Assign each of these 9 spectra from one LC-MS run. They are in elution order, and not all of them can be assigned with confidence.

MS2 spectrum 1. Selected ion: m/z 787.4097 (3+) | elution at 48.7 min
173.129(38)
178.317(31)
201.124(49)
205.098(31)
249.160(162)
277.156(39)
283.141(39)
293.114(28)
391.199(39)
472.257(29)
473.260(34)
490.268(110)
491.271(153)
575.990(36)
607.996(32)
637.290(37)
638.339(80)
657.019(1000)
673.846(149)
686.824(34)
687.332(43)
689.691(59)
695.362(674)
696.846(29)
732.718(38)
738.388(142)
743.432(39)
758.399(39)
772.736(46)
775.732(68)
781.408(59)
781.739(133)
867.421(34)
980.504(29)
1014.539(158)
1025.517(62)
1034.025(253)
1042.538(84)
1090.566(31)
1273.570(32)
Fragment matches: 1014.539 -> y8, 1042.538 -> y17++, 695.362 -> y17+++, 277.156 -> b2 +YI, 391.199 -> b3 +N, 673.846 -> b11++, 1090.566 -> y18-NH3++, 249.160 -> a2, 781.408 -> precursor-H2O+++, 781.739 -> precursor-NH3+++
Interpretation: YINN(+0.98)EQVRTARPPLREQQF
P(correct): 40%
Could also be: YINNEQ(+0.98)VRTARPPLREQQF 5%
The peaks do not settle the modification site.

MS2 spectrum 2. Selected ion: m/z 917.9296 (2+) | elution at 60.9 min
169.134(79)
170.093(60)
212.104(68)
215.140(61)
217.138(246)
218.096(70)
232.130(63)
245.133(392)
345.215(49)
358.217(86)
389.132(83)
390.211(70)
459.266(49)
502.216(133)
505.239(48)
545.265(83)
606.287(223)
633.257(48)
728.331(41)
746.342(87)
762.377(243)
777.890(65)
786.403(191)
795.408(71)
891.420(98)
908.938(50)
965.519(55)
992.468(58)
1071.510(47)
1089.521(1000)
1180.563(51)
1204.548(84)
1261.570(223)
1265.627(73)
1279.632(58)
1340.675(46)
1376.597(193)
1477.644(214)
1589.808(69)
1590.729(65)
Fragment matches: 390.211 -> y3 +RSQ, 505.239 -> y4 +D, 606.287 -> y5 +T, 762.377 -> y7 +GV, 891.420 -> y8 +E, 992.468 -> y9 +T, 1089.521 -> y10 +P, 545.265 -> y10++, 1204.548 -> y11 +D, 1261.570 -> y12 +G, 1376.597 -> y13 +D, 1477.644 -> y14 +T, 1590.729 -> y15 +L, 245.133 -> b2 +IM, 358.217 -> b3 +L, 459.266 -> b4 +T, 746.342 -> b7 +DGD, 1071.510 -> y10-H2O, 728.331 -> b7-H2O, 217.138 -> a2, 215.140 -> int(LT), 389.132 -> int(TDGD)
Interpretation: IMLTDGDPTEGVTDRSQ
P(correct): 99%
Could also be: none

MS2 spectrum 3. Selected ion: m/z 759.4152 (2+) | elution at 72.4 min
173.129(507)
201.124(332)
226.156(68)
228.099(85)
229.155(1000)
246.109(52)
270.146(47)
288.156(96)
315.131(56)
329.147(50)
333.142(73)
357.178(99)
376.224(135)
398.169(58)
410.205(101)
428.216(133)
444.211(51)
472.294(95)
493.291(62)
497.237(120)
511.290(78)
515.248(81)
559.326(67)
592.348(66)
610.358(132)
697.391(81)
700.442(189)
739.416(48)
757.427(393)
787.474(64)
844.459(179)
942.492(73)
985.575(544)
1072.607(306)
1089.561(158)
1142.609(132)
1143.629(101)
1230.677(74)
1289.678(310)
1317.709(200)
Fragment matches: 229.155 -> y2 +PL, 376.224 -> y3 +F, 700.442 -> y6 +PKV, 787.474 -> y7 +S, 985.575 -> y9 +PT, 493.291 -> y9++, 1072.607 -> y10 +S, 1230.677 -> y12 +SA, 1317.709 -> y13 +S, 201.124 -> b2 +TV, 288.156 -> b3 +S, 1142.609 -> b12, 1289.678 -> b13 +F, 270.146 -> b3-H2O, 357.178 -> b4-H2O, 428.216 -> b5-H2O, 515.248 -> b6-H2O, 173.129 -> a2, 226.156 -> int(PK), 228.099 -> int(SSA-H2O), 246.109 -> int(SSA), 333.142 -> int(SSAS), 472.294 -> int(PKVF), 511.290 -> int(PTSPK), 610.358 -> int(PTSPKV)
Interpretation: TVSSASPTSPKVFPL
P(correct): 99%
Could also be: none

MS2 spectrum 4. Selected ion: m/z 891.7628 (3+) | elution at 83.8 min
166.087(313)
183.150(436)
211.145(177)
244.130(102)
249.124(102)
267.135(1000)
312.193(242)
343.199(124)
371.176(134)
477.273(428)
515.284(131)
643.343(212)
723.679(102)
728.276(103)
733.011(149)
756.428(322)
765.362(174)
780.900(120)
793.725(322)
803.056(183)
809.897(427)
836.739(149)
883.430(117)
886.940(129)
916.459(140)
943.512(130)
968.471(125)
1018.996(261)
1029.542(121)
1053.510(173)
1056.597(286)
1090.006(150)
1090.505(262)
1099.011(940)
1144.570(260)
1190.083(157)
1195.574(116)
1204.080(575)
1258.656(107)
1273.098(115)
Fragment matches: 166.087 -> y1 +F, 267.135 -> y2 +T, 477.273 -> y4 +PI, 765.362 -> y12++, 1273.098 -> y21++, 244.130 -> b2 +KN(+0.98), 343.199 -> b3 +V, 515.284 -> b5 +TA, 643.343 -> b6 +Q, 756.428 -> b7 +I, 916.459 -> b8 +C(+57.02), 1029.542 -> b9 +I, 1144.570 -> b10 +D, 780.900 -> b13++ +KKC(+57.02), 886.940 -> b15++ +PD, 968.471 -> b16++ +Y, 1018.996 -> b17++ +T, 1099.011 -> b18++ +C(+57.02), 1204.080 -> b20++ +PI, 249.124 -> y2-H2O, 1090.006 -> b18-H2O++, 1090.505 -> b18-NH3++, 1195.574 -> b20-NH3++, 183.150 -> int(PI-CO), 211.145 -> int(PI), 312.193 -> int(PIT), 371.176 -> int(C(+57.02)PI)
Interpretation: KN(+0.98)VTAQIC(+57.02)IDKKC(+57.02)PDYTC(+57.02)PITF
P(correct): 99%
Could also be: none

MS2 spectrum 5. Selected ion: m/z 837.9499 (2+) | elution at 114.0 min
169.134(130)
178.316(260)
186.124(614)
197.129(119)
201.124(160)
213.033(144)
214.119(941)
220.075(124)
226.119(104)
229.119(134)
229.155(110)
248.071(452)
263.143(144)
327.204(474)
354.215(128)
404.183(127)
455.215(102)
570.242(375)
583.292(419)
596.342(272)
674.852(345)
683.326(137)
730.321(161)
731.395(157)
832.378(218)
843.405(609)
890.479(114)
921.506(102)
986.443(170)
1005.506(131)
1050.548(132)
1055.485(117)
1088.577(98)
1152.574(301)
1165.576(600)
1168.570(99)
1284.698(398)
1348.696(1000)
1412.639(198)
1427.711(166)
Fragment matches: 890.479 -> y7, 1005.506 -> y8 +D, 1152.574 -> y9 +F, 1348.696 -> y11 +PV, 674.852 -> y11++, 731.395 -> y12++ +L, 214.119 -> b2 +NV, 327.204 -> b3 +L, 1088.577 -> y9-CH4SO, 1284.698 -> y11-CH4SO, 186.124 -> a2
Interpretation: NVLPVFDNLM(+15.99)QQKL
P(correct): 90%
Could also be: none

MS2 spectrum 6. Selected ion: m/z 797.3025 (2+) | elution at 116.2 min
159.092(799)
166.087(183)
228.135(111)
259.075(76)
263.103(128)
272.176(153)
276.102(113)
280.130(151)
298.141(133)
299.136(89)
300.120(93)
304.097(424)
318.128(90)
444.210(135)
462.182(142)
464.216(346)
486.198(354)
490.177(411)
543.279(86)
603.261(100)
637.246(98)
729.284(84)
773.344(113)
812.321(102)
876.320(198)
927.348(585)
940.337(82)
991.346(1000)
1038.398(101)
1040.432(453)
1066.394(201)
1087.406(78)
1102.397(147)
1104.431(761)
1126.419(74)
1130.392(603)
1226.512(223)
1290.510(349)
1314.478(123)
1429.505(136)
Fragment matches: 166.087 -> y1 +F, 280.130 -> y2 +N, 464.216 -> y4 +PS, 729.284 -> y6 +NE(+21.98), 876.320 -> y7 +M(+15.99), 991.346 -> y8 +D, 1104.431 -> y9 +I, 1290.510 -> y10 +W, 304.097 -> b3 +DGM, 490.177 -> b4 +W, 603.261 -> b5 +I, 1130.392 -> b9, 1314.478 -> b11 +PS, 263.103 -> y2-NH3, 812.321 -> y7-CH4SO, 927.348 -> y8-CH4SO, 1040.432 -> y9-CH4SO, 1087.406 -> y9-NH3, 1226.512 -> y10-CH4SO, 1066.394 -> b9-CH4SO, 276.102 -> a3, 462.182 -> a4, 1102.397 -> a9, 299.136 -> int(PSN), 318.128 -> int(MW), 159.092 -> W immonium
Interpretation: DGMWIDM(+15.99)NEPSNF, carrying a sodium ion in place of a proton (+21.982 Da) at an undetermined site
P(correct): 90%
Could also be: none

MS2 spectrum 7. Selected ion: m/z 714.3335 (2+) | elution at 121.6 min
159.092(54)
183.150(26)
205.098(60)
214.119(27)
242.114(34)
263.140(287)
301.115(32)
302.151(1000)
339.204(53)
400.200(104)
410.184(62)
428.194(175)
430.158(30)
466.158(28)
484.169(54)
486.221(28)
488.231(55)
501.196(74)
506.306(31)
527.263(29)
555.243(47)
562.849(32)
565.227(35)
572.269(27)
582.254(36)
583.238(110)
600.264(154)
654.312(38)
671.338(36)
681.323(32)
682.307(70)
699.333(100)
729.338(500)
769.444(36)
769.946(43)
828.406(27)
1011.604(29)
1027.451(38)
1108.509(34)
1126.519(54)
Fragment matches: 205.098 -> y1 +W, 302.151 -> y2 +P, 488.231 -> y3 +W, 729.338 -> y6 +PGS, 828.406 -> y7 +V, 214.119 -> b2 +VN, 600.264 -> b6, 699.333 -> b7 +V, 1126.519 -> b11, 582.254 -> b6-H2O, 583.238 -> b6-NH3, 681.323 -> b7-H2O, 682.307 -> b7-NH3, 1108.509 -> b11-H2O, 572.269 -> a6, 671.338 -> a7, 242.114 -> int(PGS), 301.115 -> int(NGE), 428.194 -> int(PGSW), 430.158 -> int(NGEE), 159.092 -> W immonium
Interpretation: VNGEEAVPGSWPW
P(correct): 99%
Could also be: none

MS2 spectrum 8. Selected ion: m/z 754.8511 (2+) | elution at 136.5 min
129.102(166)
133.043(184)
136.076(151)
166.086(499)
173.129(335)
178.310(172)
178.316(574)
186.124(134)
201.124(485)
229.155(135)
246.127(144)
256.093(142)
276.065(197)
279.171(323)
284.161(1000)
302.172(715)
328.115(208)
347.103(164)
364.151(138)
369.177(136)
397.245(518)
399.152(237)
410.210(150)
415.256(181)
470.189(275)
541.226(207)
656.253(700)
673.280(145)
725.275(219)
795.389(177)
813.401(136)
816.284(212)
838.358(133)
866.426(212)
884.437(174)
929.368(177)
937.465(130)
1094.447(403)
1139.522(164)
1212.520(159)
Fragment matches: 166.086 -> y1 +F, 279.171 -> y2 +L, 1094.447 -> y10, 201.124 -> b2 +SL, 302.172 -> b3 +T, 415.256 -> b4 +L, 813.401 -> b8, 884.437 -> b9 +A, 284.161 -> b3-H2O, 397.245 -> b4-H2O, 795.389 -> b8-H2O, 866.426 -> b9-H2O, 937.465 -> b10-H2O, 1212.520 -> b12-H2O, 173.129 -> a2, 276.065 -> int(DC(+57.02)), 328.115 -> int(PDD), 347.103 -> int(ADC(+57.02)), 399.152 -> int(PDDA), 470.189 -> int(PDDAA), 541.226 -> int(PDDAAA), 133.043 -> C(cam) immonium
Interpretation: SLTLPDDAAADC(+57.02)LF
P(correct): 99%
Could also be: none

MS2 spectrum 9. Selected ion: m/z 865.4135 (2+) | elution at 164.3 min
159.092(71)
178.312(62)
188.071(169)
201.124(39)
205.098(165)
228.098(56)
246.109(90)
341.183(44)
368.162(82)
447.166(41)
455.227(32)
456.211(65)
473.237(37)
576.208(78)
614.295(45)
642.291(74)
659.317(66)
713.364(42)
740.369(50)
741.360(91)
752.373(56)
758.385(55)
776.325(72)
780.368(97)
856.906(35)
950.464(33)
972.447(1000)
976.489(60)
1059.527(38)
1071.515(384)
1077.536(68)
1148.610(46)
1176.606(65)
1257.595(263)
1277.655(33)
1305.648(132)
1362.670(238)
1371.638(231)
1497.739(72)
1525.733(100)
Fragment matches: 205.098 -> y1 +W, 368.162 -> y2 +Y, 576.208 -> y4 +E(+21.98)G, 776.325 -> y6 +TV, 972.447 -> y8 +PV, 1071.515 -> y9 +V, 1257.595 -> y10 +W, 1371.638 -> y11 +N, 246.109 -> b3 +TGS, 473.237 -> b5 +LN, 659.317 -> b6 +W, 758.385 -> b7 +V, 1305.648 -> b12, 1362.670 -> b13 +G, 1525.733 -> b14 +Y, 228.098 -> b3-H2O, 341.183 -> b4-H2O, 455.227 -> b5-H2O, 456.211 -> b5-NH3, 642.291 -> b6-NH3, 740.369 -> b7-H2O, 741.360 -> b7-NH3, 1277.655 -> a12, 1497.739 -> a14, 856.906 -> precursor-NH3++, 201.124 -> int(SL), 159.092 -> W immonium
Interpretation: TGSLNWVPVTVEGYW and a sodium ion in place of a proton (+21.982 Da), position not fixed by the fragments
P(correct): 90%
Could also be: none

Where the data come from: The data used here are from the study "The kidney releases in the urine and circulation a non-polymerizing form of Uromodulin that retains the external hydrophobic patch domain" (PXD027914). Sample: Homo sapiens. Experimental condition: method: Orbitrap Fusion Lumos, chymotrypsin digest, EThcD. The peptides come from proteins digested with chymotrypsin. Which fragmentation method? HCD.